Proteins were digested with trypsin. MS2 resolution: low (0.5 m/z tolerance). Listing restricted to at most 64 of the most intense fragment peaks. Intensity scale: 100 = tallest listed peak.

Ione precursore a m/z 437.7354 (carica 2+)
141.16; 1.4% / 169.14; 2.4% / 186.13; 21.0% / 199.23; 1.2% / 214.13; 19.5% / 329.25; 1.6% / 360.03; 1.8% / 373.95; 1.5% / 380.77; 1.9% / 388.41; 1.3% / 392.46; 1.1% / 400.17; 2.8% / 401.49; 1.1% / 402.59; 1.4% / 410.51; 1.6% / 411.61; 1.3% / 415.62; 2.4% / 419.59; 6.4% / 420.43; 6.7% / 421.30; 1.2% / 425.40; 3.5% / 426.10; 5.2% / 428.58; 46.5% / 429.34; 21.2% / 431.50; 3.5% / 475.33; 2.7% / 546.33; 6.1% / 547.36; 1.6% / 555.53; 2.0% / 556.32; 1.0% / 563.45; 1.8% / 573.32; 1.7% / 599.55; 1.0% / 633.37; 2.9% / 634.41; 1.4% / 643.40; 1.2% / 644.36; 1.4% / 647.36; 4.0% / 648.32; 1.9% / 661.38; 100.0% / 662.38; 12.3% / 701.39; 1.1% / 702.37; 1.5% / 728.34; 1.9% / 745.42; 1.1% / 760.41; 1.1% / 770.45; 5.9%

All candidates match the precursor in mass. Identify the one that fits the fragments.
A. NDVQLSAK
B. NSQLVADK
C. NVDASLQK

Best fit: C
Number of matched b and y ions: 5 for A, 3 for B and 10 for C.

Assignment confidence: near certain
Peak assignments:
- 186.13: a2
- 214.13: b2
- 400.17: b4
- 428.58: precursor-H2O^2
- 475.33: y4
- 546.33: y5
- 547.36: y5 M+1
- 661.38: y6
- 662.38: y6 M+1